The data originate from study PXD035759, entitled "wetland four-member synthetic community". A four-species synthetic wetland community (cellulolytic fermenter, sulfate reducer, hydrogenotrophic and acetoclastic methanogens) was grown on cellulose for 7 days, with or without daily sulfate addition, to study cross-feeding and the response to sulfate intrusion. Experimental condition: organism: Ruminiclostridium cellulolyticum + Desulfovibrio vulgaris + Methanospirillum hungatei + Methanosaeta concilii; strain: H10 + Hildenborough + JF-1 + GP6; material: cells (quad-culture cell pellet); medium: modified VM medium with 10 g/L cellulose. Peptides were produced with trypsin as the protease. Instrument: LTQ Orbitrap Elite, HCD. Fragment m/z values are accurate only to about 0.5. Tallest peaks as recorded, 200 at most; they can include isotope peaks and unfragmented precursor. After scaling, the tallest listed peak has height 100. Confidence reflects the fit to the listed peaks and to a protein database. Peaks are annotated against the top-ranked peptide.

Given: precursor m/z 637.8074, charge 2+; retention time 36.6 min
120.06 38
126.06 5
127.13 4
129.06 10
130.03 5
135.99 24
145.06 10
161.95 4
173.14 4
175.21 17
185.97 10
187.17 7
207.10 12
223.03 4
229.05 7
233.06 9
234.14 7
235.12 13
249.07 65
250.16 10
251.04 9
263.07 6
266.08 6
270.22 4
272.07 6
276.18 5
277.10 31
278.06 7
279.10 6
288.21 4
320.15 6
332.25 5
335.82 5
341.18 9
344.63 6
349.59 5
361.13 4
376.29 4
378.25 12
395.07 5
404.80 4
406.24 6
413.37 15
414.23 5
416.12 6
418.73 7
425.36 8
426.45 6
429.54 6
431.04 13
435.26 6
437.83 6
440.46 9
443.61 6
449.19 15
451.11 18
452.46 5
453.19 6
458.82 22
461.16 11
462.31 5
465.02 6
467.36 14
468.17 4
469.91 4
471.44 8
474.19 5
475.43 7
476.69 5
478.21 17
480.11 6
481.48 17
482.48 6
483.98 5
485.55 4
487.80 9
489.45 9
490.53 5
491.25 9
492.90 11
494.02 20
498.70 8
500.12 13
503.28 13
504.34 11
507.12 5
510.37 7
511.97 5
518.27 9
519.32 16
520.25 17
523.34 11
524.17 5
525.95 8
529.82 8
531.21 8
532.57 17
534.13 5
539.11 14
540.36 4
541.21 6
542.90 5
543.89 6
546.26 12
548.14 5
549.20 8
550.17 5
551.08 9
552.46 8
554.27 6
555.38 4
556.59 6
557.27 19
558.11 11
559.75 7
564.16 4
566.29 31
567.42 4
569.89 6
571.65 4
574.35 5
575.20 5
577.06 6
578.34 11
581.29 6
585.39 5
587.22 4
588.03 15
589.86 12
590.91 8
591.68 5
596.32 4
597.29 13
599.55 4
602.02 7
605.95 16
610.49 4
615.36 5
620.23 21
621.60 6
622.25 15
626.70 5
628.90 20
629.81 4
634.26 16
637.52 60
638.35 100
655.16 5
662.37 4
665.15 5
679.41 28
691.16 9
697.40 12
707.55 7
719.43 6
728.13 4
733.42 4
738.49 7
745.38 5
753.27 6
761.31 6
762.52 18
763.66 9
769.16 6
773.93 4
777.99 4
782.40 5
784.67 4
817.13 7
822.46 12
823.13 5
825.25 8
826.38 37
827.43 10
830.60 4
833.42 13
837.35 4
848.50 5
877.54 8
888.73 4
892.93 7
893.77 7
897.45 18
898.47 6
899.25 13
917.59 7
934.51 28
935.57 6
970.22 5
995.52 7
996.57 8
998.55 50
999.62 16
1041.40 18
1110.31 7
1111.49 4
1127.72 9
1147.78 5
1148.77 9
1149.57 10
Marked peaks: 175.21 y1, 288.21 y2, 566.29 y4, 679.41 y5, 826.38 y6, 897.45 y7, 998.55 y8, 277.10 b2, 378.25 b3, 449.19 b4, 596.32 b5, 270.22 y2-H2O, 662.37 y5-NH3, 249.07 a2, 628.90 precursor-H2O++, 135.99 imm Y, 567.42 y4 13C, 827.43 y6 13C, 898.47 y7 13C, 999.62 y8 13C
Best candidate: FETAM[Oxidation]LDYLR (0.99)
Chemical formula: C57H87N13O18S | Calculated mass: 1273.6013 Da | Precursor mass error: -0.8 ppm | Explained intensity: 20% | Bonds covered: 7 of 9 | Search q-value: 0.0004 | Protein: ATP synthase subunit alpha (atpA, Q72E02) | Neutral mass: 1273.600 Da